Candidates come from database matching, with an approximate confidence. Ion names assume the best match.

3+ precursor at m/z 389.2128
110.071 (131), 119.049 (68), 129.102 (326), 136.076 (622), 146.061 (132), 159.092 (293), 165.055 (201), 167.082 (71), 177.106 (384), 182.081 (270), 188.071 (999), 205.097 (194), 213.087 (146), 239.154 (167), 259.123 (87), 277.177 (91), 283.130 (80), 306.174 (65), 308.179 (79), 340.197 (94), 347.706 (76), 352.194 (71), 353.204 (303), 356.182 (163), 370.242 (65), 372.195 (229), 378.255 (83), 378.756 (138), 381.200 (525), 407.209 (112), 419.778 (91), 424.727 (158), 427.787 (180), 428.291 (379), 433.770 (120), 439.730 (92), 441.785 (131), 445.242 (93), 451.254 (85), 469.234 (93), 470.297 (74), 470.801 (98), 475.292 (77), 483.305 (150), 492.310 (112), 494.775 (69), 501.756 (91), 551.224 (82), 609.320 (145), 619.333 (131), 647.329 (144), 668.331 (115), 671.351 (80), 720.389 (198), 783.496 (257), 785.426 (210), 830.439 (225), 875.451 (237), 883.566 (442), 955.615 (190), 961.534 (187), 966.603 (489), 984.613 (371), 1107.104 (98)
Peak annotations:
205.097,y1
785.426,y6
381.200,b3
720.389,b6
424.727,b7 2+
961.534,b8
671.351,y5-NH3
830.439,b7-H2O
353.204,a3
340.197,int. PNK
370.242,int. KQL
110.071,immonium H
159.092,immonium W
Assignment: RSHPNKQLW
Match probability: 98%
PTMs: none | Molecular formula: C52H80N18O13 | Theoretical neutral mass: 1164.6152 Da | Precursor mass error: +1.2 ppm | Share of listed intensity explained: 22% | Backbone bonds with an ion: 4 of 8 | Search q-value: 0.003 | From protein: Sortilin-related receptor (SORL1, Q92673) | Precursor neutral mass: 1164.617 Da

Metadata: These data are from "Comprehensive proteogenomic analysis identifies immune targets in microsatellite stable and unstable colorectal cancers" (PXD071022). Sample: Homo sapiens. Sample conditions: material: primary tumor tissue (colon); clinical group: colorectal adenocarcinoma; extract: HLA class I peptides (W6/32 immunoprecipitation). Was there a digestion step? No, the peptides were measured without protease treatment. Source instrument: Orbitrap Ascend.